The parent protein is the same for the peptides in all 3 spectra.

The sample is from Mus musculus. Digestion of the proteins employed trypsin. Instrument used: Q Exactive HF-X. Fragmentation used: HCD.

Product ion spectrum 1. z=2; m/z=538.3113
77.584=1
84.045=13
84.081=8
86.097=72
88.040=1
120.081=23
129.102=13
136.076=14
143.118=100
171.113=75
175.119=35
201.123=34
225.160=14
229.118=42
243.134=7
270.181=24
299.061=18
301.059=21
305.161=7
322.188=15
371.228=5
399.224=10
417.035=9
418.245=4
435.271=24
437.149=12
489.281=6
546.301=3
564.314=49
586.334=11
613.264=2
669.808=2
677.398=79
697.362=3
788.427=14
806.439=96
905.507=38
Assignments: 84.045 -> immonium E-H2O; 86.097 -> immonium L/I; 120.081 -> immonium F; 143.118 -> a2; 171.113 -> b2; 175.119 -> y1; 201.123 -> int VE-CO; 229.118 -> int VE; 243.134 -> int EI; 270.181 -> b3; 305.161 -> y2-NH3; 322.188 -> y2; 371.228 -> a4; 399.224 -> b4; 418.245 -> y3-NH3; 435.271 -> y3; 546.301 -> y4-H2O; 564.314 -> y4; 677.398 -> y5; 788.427 -> y6-H2O; 806.439 -> y6; 905.507 -> y7
Proposed sequence: GLVEIELFR, high

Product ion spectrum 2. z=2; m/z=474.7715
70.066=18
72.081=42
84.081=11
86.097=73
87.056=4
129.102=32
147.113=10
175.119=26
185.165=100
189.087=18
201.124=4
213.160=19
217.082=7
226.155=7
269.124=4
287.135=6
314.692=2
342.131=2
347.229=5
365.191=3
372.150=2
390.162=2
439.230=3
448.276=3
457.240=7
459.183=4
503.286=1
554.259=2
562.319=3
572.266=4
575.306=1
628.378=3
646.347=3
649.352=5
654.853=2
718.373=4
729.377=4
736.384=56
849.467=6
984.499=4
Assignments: 72.081 -> immonium V; 84.081 -> immonium K-NH3; 86.097 -> immonium L/I; 87.056 -> immonium N; 129.102 -> y1-H2O; 147.113 -> y1; 185.165 -> a2; 189.087 -> int TS; 201.124 -> int IS; 213.160 -> b2; 347.229 -> y3; 390.162 -> int SSNT; 448.276 -> y4; 562.319 -> y5; 649.352 -> y6; 718.373 -> y7-H2O; 736.384 -> y7; 849.467 -> y8
Proposed sequence: VISSNTSLK, high

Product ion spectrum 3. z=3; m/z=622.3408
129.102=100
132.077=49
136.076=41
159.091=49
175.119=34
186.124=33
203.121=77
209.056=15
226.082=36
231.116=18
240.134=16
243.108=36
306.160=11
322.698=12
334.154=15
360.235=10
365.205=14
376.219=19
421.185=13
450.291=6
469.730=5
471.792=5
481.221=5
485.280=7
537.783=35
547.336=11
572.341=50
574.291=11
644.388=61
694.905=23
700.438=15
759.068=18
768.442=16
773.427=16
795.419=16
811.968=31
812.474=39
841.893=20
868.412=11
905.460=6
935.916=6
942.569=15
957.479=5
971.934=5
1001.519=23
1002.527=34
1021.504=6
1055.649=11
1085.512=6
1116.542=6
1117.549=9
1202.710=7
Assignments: 129.102 -> y1-H2O; 159.091 -> immonium W; 226.082 -> b2-NH3; 243.108 -> b2; 376.219 -> y3; 421.185 -> int SFW; 471.792 -> y8^2+; 481.221 -> int FWF; 572.341 -> y5; 574.291 -> b9-H2O^2+; 694.905 -> y11^2+; 700.438 -> y6; 768.442 -> y12^2+; 811.968 -> y13^2+; 812.474 -> y13^2+ isotope; 942.569 -> y8; 1055.649 -> y9; 1202.710 -> y10
Proposed sequence: NQSFWFINKKPVTQK, high
Another precursor seems to contribute: MVEMQKDPMEPPRFK [z=3] - 231.116 -> b2; 547.336 -> y4; 644.388 -> y5; 773.427 -> y6; 1001.519 -> y8; 1116.542 -> y9

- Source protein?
  Structural maintenance of chromosomes protein 5 (Smc5, Q8CG46).

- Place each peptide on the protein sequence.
  GLVEIELFR (121-129), NQSFWFINKKPVTQK (145-159), VISSNTSLK (630-638).

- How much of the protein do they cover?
  33 of 1101 amino acid residues (3%).